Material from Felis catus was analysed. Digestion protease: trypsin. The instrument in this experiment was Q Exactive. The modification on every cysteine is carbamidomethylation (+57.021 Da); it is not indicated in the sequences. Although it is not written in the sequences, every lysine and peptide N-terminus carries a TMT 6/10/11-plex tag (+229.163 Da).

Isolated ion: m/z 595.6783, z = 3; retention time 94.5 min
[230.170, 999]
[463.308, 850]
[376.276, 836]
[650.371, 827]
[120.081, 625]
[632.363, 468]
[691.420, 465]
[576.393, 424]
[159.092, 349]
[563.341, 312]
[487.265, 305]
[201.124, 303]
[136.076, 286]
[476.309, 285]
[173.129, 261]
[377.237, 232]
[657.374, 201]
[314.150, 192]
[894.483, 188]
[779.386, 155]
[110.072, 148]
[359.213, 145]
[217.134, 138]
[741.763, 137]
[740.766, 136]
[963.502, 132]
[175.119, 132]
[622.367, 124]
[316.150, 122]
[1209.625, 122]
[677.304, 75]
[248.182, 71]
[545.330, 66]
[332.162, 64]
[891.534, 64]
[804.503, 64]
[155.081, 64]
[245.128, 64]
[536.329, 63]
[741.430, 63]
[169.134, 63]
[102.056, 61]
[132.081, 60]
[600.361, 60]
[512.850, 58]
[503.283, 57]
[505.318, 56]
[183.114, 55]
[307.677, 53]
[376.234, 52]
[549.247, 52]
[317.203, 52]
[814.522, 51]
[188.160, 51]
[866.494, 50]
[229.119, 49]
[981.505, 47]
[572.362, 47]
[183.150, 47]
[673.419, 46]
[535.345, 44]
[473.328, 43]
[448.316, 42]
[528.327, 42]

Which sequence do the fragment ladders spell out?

The uncharged mass of the precursor at m/z 595.6783 (3+) is 1784.013 Da.

y series, reading in from the C-terminus, initial value water plus a proton (19.018):
y1 376.276: +357.258 = K(+229.16)
y2 463.308: +87.032 = S
y3 576.393: +113.085 = L/I
y4 691.420: +115.027 = D
y5 804.503: +113.083 = L/I
y6 891.534: +87.031 = S
Step from the final y ion to the whole peptide (MH+): 893.49 = a gap that this step does not resolve

b ladder from the N-terminus, baseline proton = 1.007:
b1 377.237: +376.230 = F with the terminal +229.16
b2 476.309: +99.072 = V
b3 563.341: +87.032 = S
b4 650.371: +87.030 = S
b6 894.483: +244.112 = maybe F + P, or L/I + M; order not shown
b ion 1209.625: +315.142 = a gap that this step does not resolve
From the last b ion up to MH+ less water: 557.38 = a gap that this step does not resolve

Result: FVSS<gap 244.112>SLDLSK, incomplete where a mass is shown. Any L could be I.

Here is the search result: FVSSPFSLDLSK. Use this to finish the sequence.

244.112: PF, 244.121 by calculation
Whole peptide: calculated 1784.013 Da, measured 1784.013.

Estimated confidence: confident, 99%
Marked peaks: 120.081 (imm F); 173.129 (int(SL-CO)); 183.114 (int(SL-H2O)); 201.124 (int(SL)); 217.134 (int(PF-CO)); 229.119 (int(LD)); 230.170 (tag ion); 245.128 (int(PF)); 314.150 (int(SPF-H2O)); 316.150 (int(SLD)); 332.162 (int(SPF)); 376.276 (y1); 377.237 (b1); 448.316 (a2); 463.308 (y2); 476.309 (b2); 535.345 (a3); 545.330 (b3-H2O); 563.341 (b3); 576.393 (y3); 632.363 (b4-H2O); 650.371 (b4); 691.420 (y4); 804.503 (y5); 866.494 (a6); 891.534 (y6); 894.483 (b6); 963.502 (b7-H2O); 1209.625 (b9)